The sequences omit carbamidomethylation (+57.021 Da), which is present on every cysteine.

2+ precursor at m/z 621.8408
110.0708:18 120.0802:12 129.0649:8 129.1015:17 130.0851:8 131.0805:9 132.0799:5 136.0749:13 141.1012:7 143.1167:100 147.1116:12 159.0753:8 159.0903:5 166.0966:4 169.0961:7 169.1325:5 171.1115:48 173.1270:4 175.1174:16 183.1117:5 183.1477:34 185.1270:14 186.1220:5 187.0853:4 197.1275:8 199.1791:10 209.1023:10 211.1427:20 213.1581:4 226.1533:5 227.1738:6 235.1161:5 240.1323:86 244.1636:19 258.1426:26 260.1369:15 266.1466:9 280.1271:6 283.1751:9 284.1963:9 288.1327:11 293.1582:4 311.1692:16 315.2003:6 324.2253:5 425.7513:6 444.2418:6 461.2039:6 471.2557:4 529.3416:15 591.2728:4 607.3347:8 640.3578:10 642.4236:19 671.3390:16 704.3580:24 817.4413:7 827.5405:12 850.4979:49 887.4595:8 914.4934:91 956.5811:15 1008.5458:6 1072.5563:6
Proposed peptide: GISAPIIM(ox)EAPK, near certain
Chemical formula: C55H95N13O17S
Theoretical neutral mass: 1241.6690 Da
Precursor error: -1.5 ppm
Matched intensity: 69%
Bond coverage: 10 of 11
From protein: Mitochondrial 2-oxodicarboxylate carrier (DASC09_022830, A0AAV5QJJ8)
Location: 82-93
Peak annotations: 129.1015 y(1)-18 | 130.0851 y(1)-17 | 131.0805 internal SA-28 | 141.1012 internal AP-28 | 143.1167 a(2) | 147.1116 y(1) | 159.0753 internal SA | 169.0961 internal AP | 171.1115 b(2) | 183.1477 internal PI-28 | 199.1791 internal II-28 | 211.1427 internal PI | 226.1533 y(2)-18 | 227.1738 internal II | 240.1323 b(3)-18 | 244.1636 y(2) | 258.1426 b(3) | 311.1692 b(4)-18 | 315.2003 y(3) | 324.2253 internal PII | 444.2418 y(4) | 461.2039 internal IM(ox)EA | 471.2557 internal PIIM(ox) | 591.2728 y(5) | 640.3578 y(6)-64 | 671.3390 internal PIIM(ox)EA | 704.3580 y(6) | 817.4413 y(7) | 850.4979 y(8)-64 | 914.4934 y(8) | 1072.5563 y(10)

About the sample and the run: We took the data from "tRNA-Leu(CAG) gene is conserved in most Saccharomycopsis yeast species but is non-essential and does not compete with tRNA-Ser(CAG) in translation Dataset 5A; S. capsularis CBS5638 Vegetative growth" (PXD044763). Sample from Saccharomycopsis capsularis. Sample details: strain: CBS5638; material: cells; time: 3 days (vegetative growth); medium: YPD agar. Cleaved with trypsin. The instrument used was Q Exactive. These are deconvoluted peaks, so an ion of higher charge, the precursor included, can appear at its 1+ m/z.